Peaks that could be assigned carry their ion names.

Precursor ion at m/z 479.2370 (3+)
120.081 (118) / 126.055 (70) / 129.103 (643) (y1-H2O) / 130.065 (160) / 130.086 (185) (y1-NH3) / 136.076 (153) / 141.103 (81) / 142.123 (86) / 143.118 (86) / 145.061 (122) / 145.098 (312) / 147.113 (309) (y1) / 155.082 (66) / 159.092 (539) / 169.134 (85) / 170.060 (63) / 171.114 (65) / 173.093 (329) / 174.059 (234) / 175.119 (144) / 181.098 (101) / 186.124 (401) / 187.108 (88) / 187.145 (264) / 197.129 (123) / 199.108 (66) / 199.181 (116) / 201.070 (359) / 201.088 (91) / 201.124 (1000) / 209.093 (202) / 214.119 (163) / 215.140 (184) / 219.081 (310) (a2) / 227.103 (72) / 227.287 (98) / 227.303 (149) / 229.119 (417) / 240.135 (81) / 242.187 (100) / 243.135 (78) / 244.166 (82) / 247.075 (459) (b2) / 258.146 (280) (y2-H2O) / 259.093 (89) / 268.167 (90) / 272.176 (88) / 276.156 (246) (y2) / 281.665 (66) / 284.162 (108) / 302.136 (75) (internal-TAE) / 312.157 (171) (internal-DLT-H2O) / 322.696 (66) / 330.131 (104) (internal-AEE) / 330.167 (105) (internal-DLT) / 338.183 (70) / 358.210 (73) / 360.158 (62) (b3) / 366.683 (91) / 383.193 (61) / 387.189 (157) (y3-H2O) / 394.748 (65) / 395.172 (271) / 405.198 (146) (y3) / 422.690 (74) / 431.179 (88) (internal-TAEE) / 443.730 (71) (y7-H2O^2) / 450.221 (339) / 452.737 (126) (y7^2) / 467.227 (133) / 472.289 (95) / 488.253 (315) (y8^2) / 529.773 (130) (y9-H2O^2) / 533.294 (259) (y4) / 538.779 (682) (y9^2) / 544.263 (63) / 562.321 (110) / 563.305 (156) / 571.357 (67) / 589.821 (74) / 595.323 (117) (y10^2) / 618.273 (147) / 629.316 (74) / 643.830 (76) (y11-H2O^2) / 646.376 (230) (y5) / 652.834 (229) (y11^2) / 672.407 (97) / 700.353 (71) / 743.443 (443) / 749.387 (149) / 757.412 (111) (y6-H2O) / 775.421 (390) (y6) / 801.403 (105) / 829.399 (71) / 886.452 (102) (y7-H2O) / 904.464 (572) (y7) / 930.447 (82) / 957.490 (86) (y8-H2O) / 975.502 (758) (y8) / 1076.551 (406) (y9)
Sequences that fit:
1. MDLTAEELKEEK: near certain, 99%
PTMs: none | Elemental formula: C60H102N14O24S | Calculated monoisotopic mass: 1434.6912 Da | Backbone bonds with an ion: 11 of 11 | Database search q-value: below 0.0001 | Observed mass: 1434.689 Da | Stretches of unproven order: none

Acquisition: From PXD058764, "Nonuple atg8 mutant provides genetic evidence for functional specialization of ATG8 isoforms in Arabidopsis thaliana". The sample analysed here came from Arabidopsis thaliana. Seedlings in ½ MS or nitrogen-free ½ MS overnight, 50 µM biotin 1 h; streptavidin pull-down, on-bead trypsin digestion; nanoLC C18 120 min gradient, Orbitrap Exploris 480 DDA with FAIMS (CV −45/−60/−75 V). Experimental condition: strain: Col-0; material: seedlings, 7-day-old; extract: streptavidin pull-down of biotinylated proteins, on-bead trypsin digest. Cleavage enzyme: trypsin. Fragmentation by HCD; spectra measured on Orbitrap Exploris 480.